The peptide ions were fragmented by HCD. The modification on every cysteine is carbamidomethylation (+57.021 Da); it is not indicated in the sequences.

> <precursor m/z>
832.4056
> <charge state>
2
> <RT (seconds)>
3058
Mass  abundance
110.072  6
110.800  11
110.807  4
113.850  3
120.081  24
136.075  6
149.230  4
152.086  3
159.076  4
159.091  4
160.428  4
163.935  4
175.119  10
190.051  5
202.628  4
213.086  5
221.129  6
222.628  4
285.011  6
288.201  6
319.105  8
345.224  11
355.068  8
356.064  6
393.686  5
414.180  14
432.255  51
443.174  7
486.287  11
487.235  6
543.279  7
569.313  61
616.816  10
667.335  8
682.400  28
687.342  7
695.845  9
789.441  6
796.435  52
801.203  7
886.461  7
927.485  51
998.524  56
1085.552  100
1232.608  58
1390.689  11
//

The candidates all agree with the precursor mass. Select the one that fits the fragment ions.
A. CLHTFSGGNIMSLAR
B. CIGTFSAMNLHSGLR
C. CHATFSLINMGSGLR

CIGTFSAMNLHSGLR, listed as B.

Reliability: 0.99
What each peak is:
110.072 → imm H
120.081 → imm F
159.076 → int(GT)
175.119 → y1
288.201 → y2
345.224 → y3
414.180 → b4-H2O
432.255 → y4
543.279 → y10^2+
569.313 → y5
616.816 → y11^2+
667.335 → y12^2+
682.400 → y6
687.342 → y13-NH3^2+
695.845 → y13^2+
796.435 → y7
927.485 → y8
998.524 → y9
1085.552 → y10
1232.608 → y11
1390.689 → y13